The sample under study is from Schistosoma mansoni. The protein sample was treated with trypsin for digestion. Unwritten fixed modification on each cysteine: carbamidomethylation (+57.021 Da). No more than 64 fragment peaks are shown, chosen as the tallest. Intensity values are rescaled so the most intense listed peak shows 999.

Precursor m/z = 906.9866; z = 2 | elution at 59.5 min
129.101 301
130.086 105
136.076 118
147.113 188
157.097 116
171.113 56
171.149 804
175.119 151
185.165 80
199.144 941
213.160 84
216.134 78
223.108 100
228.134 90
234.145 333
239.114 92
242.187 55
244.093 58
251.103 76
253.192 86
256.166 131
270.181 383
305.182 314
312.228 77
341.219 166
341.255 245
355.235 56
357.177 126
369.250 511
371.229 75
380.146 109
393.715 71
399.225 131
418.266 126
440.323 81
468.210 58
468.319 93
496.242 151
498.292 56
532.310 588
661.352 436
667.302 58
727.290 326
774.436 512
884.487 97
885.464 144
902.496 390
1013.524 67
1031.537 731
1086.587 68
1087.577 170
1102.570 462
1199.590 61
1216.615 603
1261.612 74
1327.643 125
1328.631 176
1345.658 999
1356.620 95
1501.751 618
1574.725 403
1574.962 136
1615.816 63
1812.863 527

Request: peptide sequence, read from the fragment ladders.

The precursor ion at m/z 906.9866 carries charge 2+, so its neutral mass is 1811.959 Da.

Take water plus a proton (19.018) as the start and read the y series from the C-terminus:
y1 147.113: +128.095 = K
y2 234.145: +87.032 = S
y3 305.182: +71.037 = A
y4 418.266: +113.084 = L/I
y5 532.310: +114.044 = N
y6 661.352: +129.042 = E
y7 774.436: +113.084 = L/I
y8 902.496: +128.060 = Q
y9 1031.537: +129.041 = E
y10 1102.570: +71.033 = A
y11 1216.615: +114.045 = N
y12 1345.658: +129.043 = E
y(n) 1501.751: +156.093 = maybe R, or G + V; order not shown
Delta (MH+ - last y): 311.21 = an unread stretch

b-ion series, N-terminus onward, starting at 1.007 (a proton):
b2 199.144: +198.137 = perhaps V + V
b3 312.228: +113.084 = L/I
b4 369.250: +57.022 = G
b5 468.319: +99.069 = V

Partial sequence: (198.137 Da)LGVENAEQLENLASK. Each L may be isoleucine.

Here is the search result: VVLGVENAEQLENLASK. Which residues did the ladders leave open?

Gap 198.137 -> VV (198.137)
Peptide mass: 1811.963 Da (calculated).

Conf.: very strong, 99%
Explained peaks:
y1-H2O: 129.101
y1-NH3: 130.086
y1: 147.113
internal-GV: 157.097
internal-LG: 171.113
a2: 171.149
internal-VL-CO: 185.165
b2: 199.144
internal-VL: 213.160
y2-H2O: 216.134
internal-NL: 228.134
y2: 234.145
internal-EN: 244.093
internal-VLG: 270.181
y3: 305.182
b3: 312.228
a4: 341.255
internal-LEN: 357.177
b4: 369.250
internal-LGVE: 399.225
y4: 418.266
a5: 440.323
b5: 468.319
y5: 532.310
y6: 661.352
y7: 774.436
y8-H2O: 884.487
y8-NH3: 885.464
y8: 902.496
y9-H2O: 1013.524
y9: 1031.537
y10: 1102.570
y11-NH3: 1199.590
y11: 1216.615
y12-H2O: 1327.643
y12-NH3: 1328.631
y12: 1345.658
y14: 1501.751